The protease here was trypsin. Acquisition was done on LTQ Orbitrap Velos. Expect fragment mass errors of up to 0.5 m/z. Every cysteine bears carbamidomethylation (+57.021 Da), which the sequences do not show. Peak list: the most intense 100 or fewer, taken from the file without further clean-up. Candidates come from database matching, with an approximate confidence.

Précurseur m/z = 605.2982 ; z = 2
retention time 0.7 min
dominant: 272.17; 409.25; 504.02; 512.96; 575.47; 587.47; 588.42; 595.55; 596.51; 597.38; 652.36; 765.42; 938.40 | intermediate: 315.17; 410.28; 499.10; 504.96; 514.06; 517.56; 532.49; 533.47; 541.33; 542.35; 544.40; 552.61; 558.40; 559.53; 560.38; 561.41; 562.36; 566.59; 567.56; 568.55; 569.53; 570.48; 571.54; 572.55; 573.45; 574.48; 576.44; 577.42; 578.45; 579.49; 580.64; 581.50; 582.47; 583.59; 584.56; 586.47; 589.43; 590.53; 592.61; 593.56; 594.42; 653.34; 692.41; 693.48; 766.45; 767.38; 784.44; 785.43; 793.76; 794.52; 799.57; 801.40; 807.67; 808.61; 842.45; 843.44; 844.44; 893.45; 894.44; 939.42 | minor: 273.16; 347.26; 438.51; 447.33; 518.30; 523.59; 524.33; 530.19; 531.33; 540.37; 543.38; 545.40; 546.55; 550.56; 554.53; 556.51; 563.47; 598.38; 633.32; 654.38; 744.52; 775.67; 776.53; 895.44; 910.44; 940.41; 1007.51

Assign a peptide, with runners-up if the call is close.
1. ANMQLGWHPR: 99%

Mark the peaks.
272.17: y2
409.25: y3
410.28: y3 isotope
447.33: y7 2+
512.96: y8 2+
540.37: b5-H2O
596.51: p-H2O 2+
652.36: y5
653.34: y5 isotope
765.42: y6
766.45: y6 isotope
801.40: b7
893.45: y7
894.44: y7 isotope
910.44: a8
938.40: b8
939.42: b8 isotope

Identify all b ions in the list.
b7 and b8.